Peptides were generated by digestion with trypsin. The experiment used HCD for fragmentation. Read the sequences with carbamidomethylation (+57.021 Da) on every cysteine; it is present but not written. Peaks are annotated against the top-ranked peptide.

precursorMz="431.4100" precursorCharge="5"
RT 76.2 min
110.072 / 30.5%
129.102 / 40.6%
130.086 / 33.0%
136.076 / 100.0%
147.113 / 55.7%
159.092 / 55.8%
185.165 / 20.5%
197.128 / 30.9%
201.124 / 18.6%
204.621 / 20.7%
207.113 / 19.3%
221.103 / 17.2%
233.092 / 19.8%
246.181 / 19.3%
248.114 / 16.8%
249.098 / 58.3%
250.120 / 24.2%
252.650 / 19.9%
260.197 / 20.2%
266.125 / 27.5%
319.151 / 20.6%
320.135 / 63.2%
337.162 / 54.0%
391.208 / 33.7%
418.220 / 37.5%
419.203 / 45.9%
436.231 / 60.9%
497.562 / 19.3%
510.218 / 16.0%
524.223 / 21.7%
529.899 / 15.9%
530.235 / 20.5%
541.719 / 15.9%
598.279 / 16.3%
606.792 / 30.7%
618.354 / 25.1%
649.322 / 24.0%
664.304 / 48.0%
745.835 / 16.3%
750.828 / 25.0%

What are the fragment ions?
m/z 110.072: H immonium
m/z 129.102: y(1)-H2O
m/z 130.086: y(1)-NH3
m/z 136.076: Y immonium
m/z 147.113: y(1)
m/z 159.092: W immonium
m/z 246.181: y(2)
m/z 248.114: b(2)-H2O
m/z 249.098: b(2)-NH3
m/z 266.125: b(2)
m/z 319.151: b(3)-H2O
m/z 320.135: b(3)-NH3
m/z 337.162: b(3)
m/z 418.220: b(4)-H2O
m/z 419.203: b(4)-NH3
m/z 436.231: b(4)
m/z 497.562: y(11)(3+)
m/z 598.279: y(9)-NH3(2+)
m/z 606.792: y(9)(2+)
m/z 664.304: y(10)(2+)
m/z 745.835: y(11)(2+)

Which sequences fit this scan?
QHAVINYDQDRDEHWVK
Confidence in the match: almost certain